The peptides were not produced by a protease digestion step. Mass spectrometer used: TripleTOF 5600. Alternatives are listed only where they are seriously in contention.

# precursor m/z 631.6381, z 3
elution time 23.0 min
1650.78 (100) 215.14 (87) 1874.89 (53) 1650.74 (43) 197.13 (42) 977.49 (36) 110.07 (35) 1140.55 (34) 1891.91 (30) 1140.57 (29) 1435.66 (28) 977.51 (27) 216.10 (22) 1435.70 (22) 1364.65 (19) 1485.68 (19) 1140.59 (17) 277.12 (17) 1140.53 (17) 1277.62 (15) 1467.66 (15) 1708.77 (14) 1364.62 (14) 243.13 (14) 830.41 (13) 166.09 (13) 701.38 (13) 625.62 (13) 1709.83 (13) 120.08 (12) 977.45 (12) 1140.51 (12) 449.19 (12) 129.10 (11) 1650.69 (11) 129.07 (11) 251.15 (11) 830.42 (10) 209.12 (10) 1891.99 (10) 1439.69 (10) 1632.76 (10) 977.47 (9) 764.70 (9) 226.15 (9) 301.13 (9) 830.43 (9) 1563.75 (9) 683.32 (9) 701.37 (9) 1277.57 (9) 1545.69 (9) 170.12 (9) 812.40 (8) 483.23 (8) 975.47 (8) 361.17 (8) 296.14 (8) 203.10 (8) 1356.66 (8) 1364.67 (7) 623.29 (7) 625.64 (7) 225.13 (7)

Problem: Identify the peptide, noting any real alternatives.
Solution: EISQASHYFERHLEF 0.99

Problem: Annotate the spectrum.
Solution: {"immonium H": 110.07, "y1": 166.09, "a2": 215.14, "internal-SQ": 216.10, "b2-H2O": 225.13, "b2": 243.13, "internal-HL": 251.15, "y2-H2O": 277.12, "internal-ASH": 296.14, "internal-HY": 301.13, "precursor-H2O 3+": 625.64, "y5": 701.37, "y6-H2O": 812.40, "y6": 830.42, "y7": 977.49, "y8": 1140.55, "y9": 1277.62, "y10": 1364.65, "y11": 1435.66, "b12-H2O": 1467.66, "b12": 1485.68, "y12-H2O": 1545.69, "y12": 1563.75, "y13-H2O": 1632.76, "y13": 1650.78, "b14-H2O": 1709.83}

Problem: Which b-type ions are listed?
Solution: b2 and b12.